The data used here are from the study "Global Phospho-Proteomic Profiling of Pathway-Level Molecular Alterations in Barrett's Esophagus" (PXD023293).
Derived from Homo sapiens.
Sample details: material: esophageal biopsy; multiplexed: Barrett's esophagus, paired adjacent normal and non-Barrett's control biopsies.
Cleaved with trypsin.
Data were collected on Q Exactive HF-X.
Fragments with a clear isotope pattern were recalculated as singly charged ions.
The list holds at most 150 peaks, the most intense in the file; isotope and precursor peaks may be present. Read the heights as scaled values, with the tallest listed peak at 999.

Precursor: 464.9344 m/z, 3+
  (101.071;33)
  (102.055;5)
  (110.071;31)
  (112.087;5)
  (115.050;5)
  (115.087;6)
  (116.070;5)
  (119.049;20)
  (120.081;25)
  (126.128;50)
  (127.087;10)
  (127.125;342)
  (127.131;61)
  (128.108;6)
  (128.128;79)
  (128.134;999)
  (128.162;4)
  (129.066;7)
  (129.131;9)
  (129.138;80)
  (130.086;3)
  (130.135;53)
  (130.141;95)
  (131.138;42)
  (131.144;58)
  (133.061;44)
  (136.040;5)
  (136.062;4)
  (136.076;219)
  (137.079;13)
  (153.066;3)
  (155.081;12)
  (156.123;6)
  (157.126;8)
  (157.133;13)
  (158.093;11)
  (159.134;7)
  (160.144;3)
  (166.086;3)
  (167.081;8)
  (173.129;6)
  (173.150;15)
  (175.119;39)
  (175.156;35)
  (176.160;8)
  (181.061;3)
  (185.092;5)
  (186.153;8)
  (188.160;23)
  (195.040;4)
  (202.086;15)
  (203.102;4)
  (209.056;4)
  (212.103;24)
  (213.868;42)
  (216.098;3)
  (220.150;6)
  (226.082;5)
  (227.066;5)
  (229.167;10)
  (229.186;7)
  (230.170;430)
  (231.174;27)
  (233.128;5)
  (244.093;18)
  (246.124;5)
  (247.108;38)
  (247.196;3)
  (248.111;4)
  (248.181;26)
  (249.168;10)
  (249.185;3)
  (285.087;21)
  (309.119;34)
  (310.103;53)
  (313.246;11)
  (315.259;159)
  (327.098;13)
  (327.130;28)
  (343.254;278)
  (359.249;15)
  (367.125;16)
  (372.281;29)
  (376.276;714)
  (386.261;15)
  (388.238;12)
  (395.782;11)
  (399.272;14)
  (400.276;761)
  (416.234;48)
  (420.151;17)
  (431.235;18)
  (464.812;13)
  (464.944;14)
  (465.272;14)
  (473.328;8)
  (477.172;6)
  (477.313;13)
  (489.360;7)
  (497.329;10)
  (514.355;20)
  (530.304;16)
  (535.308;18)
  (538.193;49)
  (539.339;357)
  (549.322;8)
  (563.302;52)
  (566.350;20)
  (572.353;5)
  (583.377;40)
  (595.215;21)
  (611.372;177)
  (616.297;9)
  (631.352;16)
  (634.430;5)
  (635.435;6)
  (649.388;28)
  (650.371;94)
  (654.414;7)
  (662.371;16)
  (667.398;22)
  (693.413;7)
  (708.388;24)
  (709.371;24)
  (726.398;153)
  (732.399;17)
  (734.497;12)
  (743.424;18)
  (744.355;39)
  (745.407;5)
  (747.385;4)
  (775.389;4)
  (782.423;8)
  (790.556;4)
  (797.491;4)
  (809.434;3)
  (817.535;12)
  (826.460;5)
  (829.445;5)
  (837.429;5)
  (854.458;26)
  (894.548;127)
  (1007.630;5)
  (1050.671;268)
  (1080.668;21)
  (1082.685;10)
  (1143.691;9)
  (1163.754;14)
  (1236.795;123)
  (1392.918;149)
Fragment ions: 101.071: Q immonium, 126.128: reporter, 127.087: int(GP-28), 127.125: reporter, 127.131: reporter, 128.128: reporter, 128.134: reporter, 129.131: reporter, 129.138: reporter, 130.135: reporter, 130.141: reporter, 131.138: reporter, 131.144: reporter, 136.076: Y immonium, 137.079: Y immonium M+1, 155.081: int(GP), 212.103: int(PN), 216.098: int(DQ-28), 230.170: whole tag, 231.174: whole tag M+1, 244.093: int(DQ), 315.259: a1, 327.130: int(PND), 343.254: b1, 359.249: y1-17, 372.281: a2, 376.276: y1, 400.276: b2, 497.329: b3, 539.339: y2, 583.377: a4, 611.372: b4, 649.388: y3-18, 650.371: y3-17, 667.398: y3, 708.388: b5-18, 709.371: b5-17, 726.398: b5, 782.423: y4, 826.460: a6, 837.429: b6-17, 854.458: b6
Peptide candidates:
  (tmt)-LGPNDQYK(tmt), probability 99%
Calculated mass: 1391.7815 Da
Precursor error: -0.1 ppm
Intensity explained: 73%
Protein: Cytochrome c oxidase subunit NDUFA4 (NDUFA4, O00483)
Location: 56-63
Organism: Homo sapiens
Observed mass: 1391.781 Da
Residues whose order the peaks leave open: none